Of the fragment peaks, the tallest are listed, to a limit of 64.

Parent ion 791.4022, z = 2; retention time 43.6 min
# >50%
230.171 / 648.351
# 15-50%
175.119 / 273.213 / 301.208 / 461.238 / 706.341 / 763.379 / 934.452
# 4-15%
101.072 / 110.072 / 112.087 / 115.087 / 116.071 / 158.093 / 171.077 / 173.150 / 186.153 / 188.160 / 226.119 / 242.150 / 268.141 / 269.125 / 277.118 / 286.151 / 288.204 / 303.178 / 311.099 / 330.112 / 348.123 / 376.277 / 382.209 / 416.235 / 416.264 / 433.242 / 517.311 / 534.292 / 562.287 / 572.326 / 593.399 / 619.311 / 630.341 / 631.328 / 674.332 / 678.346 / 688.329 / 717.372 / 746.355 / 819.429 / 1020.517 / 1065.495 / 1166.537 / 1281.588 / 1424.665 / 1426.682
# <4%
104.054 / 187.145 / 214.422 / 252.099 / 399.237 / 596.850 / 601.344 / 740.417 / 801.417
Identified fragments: 101.072 imm Q | 104.054 imm M | 112.087 imm R-NH3 | 158.093 y1-NH3 | 175.119 y1 | 230.171 whole tag | 242.150 LQ internal | 273.213 a1 | 286.151 y2-NH3 | 301.208 b1 | 303.178 y2 | 330.112 N[+0.9840]MT-H2O internal | 348.123 N[+0.9840]MT internal | 399.237 y3-NH3 | 416.264 y3 | 433.242 a2 | 461.238 b2 | 517.311 y4 | 534.292 a3 | 562.287 b3 | 619.311 b4 | 630.341 y5-H2O | 631.328 y5-NH3 | 648.351 y5 | 678.346 a5 | 688.329 b5-H2O | 706.341 b5 | 746.355 y6-NH3 | 763.379 y6 | 801.417 b6-H2O | 819.429 b6 | 934.452 b7 | 1020.517 y9 | 1065.495 b8 | 1166.537 b9 | 1281.588 y11
Top candidate: [+229.1629]-AC[+57.0215]TGSLN[+0.9840]MTLQR, 99%
Modified residues: a TMT 6/10/11-plex tag on the N-terminus, carbamidomethylation on C2 and deamidation on N7
Formula: C61[13C]4H113N18[15N]O22S2
Calculated monoisotopic mass: 1580.7854 Da
Mass error: +2.8 ppm
Intensity explained: 77%
Protein: PDZ and LIM domain protein 5 (Pdlim5, Q8CI51)
Location: 72-83
Taxon: Mus musculus
Observed mass: 1580.790 Da
Order taken from the database: none

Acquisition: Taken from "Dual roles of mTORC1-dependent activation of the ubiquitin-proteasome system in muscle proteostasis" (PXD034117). The specimen is from Mus musculus. The digestion used trypsin. Acquired on Q Exactive HF.